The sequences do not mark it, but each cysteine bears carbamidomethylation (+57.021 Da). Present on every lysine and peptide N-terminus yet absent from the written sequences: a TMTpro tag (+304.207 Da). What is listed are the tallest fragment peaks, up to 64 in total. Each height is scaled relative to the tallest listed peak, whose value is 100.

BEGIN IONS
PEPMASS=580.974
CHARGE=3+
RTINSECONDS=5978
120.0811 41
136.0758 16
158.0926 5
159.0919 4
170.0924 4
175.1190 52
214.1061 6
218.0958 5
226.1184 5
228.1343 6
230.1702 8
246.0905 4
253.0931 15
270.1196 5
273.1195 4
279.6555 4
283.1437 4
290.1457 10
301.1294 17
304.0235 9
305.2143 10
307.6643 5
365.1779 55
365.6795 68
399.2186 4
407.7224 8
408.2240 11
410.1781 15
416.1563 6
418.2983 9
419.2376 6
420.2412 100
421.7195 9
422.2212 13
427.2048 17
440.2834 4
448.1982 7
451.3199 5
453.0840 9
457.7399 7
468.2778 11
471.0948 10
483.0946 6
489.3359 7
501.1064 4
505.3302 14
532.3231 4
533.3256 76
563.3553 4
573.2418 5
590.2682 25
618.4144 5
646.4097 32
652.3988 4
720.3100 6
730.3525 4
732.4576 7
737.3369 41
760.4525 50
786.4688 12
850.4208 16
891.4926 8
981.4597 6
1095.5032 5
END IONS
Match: DIINMLFYHDR
How sure: confident, 99%
Mods: only the fixed ones; Formula: C73[13C]7H122N18[15N]2O21S; Monoisotopic mass: 1739.8990 Da; Explained intensity: 66%; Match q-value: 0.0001; Protein match: Glycogen phosphorylase, liver form (Pygl, P09811); Measured neutral mass: 1739.900 Da; Order not fixed by the main ion series: none
Matched peaks:
120.08	imm(F)
136.08	imm(Y)
158.09	y1-17
175.12	y1
214.11	y3^2
218.10	internal NM-28
228.13	internal IN
246.09	internal NM
253.09	internal HD
273.12	y2-17
290.15	y2
301.13	internal YH
305.21	intact tag
410.18	y3-17
416.16	internal YHD
420.24	b1
427.20	y3
448.20	internal FYH
505.33	a2
533.33	b2
573.24	y4-17
590.27	y4
618.41	a3
646.41	b3
720.31	y5-17
732.46	a4
737.34	y5
760.45	b4
850.42	y6
891.49	b5
981.46	y7
1095.50	y8

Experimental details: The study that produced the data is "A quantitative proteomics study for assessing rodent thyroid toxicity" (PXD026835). The sample originates from Rattus norvegicus. Conditions of this sample: strain: Wistar (RjHan:WI), male; material: liver; fraction: 2. Digestion enzyme: trypsin. The fragmentation method was HCD, and the measurements were made on Q Exactive HF.